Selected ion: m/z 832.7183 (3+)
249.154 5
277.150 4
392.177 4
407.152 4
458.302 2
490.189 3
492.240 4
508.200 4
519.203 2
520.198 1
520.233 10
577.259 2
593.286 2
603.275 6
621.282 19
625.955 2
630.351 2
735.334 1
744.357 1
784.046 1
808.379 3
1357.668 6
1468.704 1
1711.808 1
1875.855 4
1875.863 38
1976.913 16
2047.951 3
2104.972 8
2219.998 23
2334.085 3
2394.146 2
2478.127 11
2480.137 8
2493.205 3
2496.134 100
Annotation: [(277.150, "b2"), (392.177, "b3"), (458.302, "y4"), (492.240, "a5"), (519.203, "PYEE internal"), (520.233, "b5"), (603.275, "b6-H2O"), (621.282, "b6"), (630.351, "y6"), (735.334, "y13-NH3++"), (808.379, "y14++"), (1357.668, "y12"), (1468.704, "y13-H2O"), (1875.863, "y16"), (1976.913, "y17"), (2047.951, "y18"), (2104.972, "y19"), (2219.998, "y20"), (2496.134, "p")]
Leading candidate: YIDGATPYEEPC[+57.0215]YGHLGDAVIR - fairly confident, 90%
Chemical formula: C111H162N28O36S | Calculated monoisotopic mass: 2495.1427 Da | Error: -3.9 ppm | Matched intensity: 82% | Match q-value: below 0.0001 | Measured neutral mass: 2495.133 Da

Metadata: Cleaved with trypsin.